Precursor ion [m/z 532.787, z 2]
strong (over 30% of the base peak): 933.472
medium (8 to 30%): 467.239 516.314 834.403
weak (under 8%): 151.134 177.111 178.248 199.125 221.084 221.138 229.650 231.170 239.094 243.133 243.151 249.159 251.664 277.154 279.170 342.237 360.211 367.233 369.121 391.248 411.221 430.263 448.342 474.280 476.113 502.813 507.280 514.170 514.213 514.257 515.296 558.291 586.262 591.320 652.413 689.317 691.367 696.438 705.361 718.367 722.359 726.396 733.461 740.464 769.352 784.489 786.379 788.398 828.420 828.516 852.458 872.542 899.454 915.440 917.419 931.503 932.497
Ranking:
- LPAEFFEVL, secure, 99%
Mods: none; Share of listed intensity explained: 50%; Cleavages seen: 5 of 8; From protein: Nuclear pore membrane glycoprotein 210 (NUP210, Q8TEM1); Species: Homo sapiens; Neutral mass: 1063.559 Da
What each peak is: y2 231.170, y3 360.211, y4 507.280, b4 411.221, b5 558.291, b6 705.361, b7 834.403, b8 933.472

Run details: The sample was sourced from Homo sapiens. The sample: material: CD34-enriched hematopoietic progenitor cells from mobilized blood; clinical group: benign (no hematological malignancy); extract: HLA class I peptides (W6/32 immunoaffinity); method: nano-LC-MS/MS, Orbitrap Fusion Lumos, CID, positive. The analysis was done without digesting the sample with a protease. For these spectra the fragmentation method was CID.